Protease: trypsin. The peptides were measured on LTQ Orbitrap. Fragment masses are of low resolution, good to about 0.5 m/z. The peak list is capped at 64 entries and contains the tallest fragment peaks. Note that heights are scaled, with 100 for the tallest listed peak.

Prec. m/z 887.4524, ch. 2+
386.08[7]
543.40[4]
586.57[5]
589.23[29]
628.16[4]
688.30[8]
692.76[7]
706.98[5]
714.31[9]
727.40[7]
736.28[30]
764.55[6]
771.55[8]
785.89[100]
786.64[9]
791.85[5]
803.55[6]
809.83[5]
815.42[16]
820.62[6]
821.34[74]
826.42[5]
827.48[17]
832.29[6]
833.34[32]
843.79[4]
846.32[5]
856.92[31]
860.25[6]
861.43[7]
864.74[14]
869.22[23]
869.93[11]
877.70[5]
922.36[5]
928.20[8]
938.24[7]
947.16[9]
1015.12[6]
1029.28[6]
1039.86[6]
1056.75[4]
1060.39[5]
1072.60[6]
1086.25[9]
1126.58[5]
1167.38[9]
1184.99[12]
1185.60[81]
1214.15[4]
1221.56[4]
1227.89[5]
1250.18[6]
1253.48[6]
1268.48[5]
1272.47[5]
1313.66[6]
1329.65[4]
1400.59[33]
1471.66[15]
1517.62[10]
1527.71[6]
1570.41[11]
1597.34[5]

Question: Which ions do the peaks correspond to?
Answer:
mz,ion
589.23,y6
688.30,y7 +V
846.32,y9 +SA
947.16,y10 +T
1060.39,y11 +I
714.31,b8
827.48,b9 +I
1086.25,b12 +TSA
1185.60,b13 +V
1272.47,b14 +S
1400.59,b15 +Q
1471.66,b16 +A
1167.38,b13-H2O

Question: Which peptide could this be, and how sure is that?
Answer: {"ISGGPSSQITSAVSQAVAN": "99%"}

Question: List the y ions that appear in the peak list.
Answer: y6, y7, y9, y10 and y11.

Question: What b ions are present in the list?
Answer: b8, b9, b12, b13, b14, b15 and b16.